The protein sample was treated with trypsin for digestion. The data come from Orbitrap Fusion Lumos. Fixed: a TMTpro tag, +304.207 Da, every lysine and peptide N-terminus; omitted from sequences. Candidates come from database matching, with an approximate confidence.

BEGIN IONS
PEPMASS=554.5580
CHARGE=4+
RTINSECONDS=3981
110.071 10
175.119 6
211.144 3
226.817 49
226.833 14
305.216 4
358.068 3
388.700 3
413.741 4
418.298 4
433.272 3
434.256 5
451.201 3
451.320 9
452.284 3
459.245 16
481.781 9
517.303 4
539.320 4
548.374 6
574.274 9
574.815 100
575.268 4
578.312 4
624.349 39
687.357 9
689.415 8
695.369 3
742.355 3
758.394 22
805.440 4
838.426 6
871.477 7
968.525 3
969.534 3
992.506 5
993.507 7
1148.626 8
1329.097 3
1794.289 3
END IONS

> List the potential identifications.
IRETSAADVPLAIDHFR (firm)

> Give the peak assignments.
110.071 = H immonium, 175.119 = y1, 211.144 = internal-PL, 305.216 = cleaved tag, 418.298 = b1, 459.245 = y3, 481.781 = b6(2+), 517.303 = b7(2+), 574.274 = y4, 574.815 = b8(2+), 624.349 = b9(2+), 687.357 = y5, 758.394 = y6, 871.477 = y7, 968.525 = y8, 969.534 = y8 13C, 1148.626 = b8

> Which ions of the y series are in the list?
y1, y3, y4, y5, y6, y7 and y8.

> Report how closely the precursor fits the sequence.
m/z (calc) = 554.5593; error = -2.4 ppm.